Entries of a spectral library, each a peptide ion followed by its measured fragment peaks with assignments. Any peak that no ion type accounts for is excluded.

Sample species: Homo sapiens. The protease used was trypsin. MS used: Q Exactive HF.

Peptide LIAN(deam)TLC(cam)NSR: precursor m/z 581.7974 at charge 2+
86.097	99	L/I immonium
175.119	8	y(1)
199.180	100	a(2)
217.082	5	internal-N(deam)T
227.175	37	b(2)
316.150	8	y(5)-H2O++
536.220	14	y(4)
649.307	13	y(5)
750.357	27	y(6)
865.376	22	y(7)
936.419	88	y(8)
ID confidence: 0.99